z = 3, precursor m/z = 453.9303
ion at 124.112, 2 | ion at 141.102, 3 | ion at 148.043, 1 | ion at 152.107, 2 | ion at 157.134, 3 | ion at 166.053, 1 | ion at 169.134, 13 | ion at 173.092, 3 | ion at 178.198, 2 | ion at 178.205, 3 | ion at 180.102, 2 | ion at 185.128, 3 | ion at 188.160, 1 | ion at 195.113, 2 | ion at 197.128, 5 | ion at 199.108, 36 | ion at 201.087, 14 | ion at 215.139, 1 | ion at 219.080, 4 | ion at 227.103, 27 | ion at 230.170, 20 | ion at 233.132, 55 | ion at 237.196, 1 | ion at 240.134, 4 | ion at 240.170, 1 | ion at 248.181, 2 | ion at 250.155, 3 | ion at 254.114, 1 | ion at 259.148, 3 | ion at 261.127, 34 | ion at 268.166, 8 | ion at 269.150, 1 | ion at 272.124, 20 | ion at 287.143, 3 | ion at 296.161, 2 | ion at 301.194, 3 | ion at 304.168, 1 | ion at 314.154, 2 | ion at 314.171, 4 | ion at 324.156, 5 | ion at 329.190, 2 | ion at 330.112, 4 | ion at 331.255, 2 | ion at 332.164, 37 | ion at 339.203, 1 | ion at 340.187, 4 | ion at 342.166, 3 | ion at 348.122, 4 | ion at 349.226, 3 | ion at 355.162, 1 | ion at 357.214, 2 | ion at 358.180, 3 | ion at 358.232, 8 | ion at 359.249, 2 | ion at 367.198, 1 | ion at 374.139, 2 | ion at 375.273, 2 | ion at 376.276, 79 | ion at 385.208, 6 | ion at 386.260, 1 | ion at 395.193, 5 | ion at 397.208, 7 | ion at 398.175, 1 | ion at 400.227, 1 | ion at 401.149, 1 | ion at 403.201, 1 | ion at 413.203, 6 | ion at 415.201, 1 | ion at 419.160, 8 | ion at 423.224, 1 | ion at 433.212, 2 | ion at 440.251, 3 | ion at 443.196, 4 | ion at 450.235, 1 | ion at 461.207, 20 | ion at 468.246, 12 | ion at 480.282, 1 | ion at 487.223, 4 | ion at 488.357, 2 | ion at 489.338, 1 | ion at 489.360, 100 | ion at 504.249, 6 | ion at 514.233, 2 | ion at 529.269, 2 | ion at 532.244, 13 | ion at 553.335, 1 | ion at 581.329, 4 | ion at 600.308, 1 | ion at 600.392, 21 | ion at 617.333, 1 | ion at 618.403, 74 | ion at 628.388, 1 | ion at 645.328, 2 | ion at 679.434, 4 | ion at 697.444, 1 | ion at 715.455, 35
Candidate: M(+15.99)IAEAIPELK(+229.16) - secure
Modified residues: oxidation on M1 and a TMT 6/10/11-plex tag on K10
Molecular formula: C58[13C]4H107N12[15N]O18S
Monoisotopic mass: 1358.7682 Da
Mass error: +0.6 ppm
Explained intensity: 83%
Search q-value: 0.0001
Taxon: Mus musculus
Measured neutral mass: 1358.769 Da
Order not fixed by the main ion series: M1-I2
Ion assignments:
int. IA-28	157.134
int. AE-28	173.092
int. IA	185.128
b2-64	197.128
int. PE-28	199.108
int. AE	201.087
int. PE	227.103
tag ion	230.170
a2	233.132
int. AEA-18	254.114
b2	261.127
b3-64	268.166
int. AEA	272.124
int. IAE-18	296.161
y3-17^2	301.194
a3	304.168
b3-18	314.154
int. IAE	314.171
b3	332.164
int. IPE	340.187
y4-18^2	349.226
y4^2	358.232
y1-17	359.249
y1	376.276
int. IAEA	385.208
b4-64	397.208
a4	433.212
b4-18	443.196
b4	461.207
b5-64	468.246
y2	489.360
a5	504.249
b5-18	514.233
b5	532.244
b6-64	581.329
y3-18	600.392
a6	617.333
y3	618.403
b6	645.328
y4-18	697.444
y4	715.455

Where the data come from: Species: Mus musculus. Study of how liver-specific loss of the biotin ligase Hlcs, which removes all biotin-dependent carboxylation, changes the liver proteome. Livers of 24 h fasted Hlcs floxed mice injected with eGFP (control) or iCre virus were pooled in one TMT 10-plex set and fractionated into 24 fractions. The peptides come from proteins digested with trypsin. Mass spectrometer: Orbitrap Fusion Lumos. Fragmentation method: HCD.